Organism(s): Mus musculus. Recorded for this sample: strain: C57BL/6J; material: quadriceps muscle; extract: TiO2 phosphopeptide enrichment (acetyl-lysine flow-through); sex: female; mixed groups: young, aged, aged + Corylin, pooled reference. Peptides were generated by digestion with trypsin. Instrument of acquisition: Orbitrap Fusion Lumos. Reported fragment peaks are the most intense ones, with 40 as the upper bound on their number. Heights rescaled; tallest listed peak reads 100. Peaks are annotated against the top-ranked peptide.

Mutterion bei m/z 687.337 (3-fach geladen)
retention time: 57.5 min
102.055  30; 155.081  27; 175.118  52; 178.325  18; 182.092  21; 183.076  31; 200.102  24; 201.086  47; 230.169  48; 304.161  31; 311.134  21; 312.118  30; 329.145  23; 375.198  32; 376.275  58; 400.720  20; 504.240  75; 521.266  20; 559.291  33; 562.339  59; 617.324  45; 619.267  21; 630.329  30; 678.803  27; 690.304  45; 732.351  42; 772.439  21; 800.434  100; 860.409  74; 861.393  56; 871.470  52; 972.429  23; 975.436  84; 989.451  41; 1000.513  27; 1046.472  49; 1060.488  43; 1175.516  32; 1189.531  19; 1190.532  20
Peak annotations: 175.118 (y1+ +R), 304.161 (y2+ +E), 375.198 (y3+ +A), 504.240 (y4+ +E), 617.324 (y5+ +L), 732.351 (y6+ +D), 861.393 (y7+ +E), 989.451 (y8+ +Q), 1060.488 (y9+ +A), 1189.531 (y10+ +E), 559.291 (b3+ +(tmt)-EAQ(deam)), 630.329 (b4+ +A), 800.434 (b6+ +GL), 871.470 (b7+ +A), 1000.513 (b8+ +E), 972.429 (y8-NH3+), 772.439 (a6+), 200.102 (AQ internal), 201.086 (AQ(deam) internal), 311.134 (EAQ-H2O internal), 329.145 (EAQ internal), 102.055 (immonium E), 230.169 (tag ion), 1190.532 (y10+ 13C)
ID: (tmt)-EAQ(deam)AGLAEAQEDLEAER (0.95)
Modified residues: a TMT 6/10/11-plex tag on the N-terminus and deamidation on Q3
Molecular formula: C82[13C]4H139N22[15N]O35
Intensity explained: 60%
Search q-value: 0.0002
Protein match: Myosin-14 (Myh14, Q6URW6)
Location: 1136-1152
Protein's organism: Mus musculus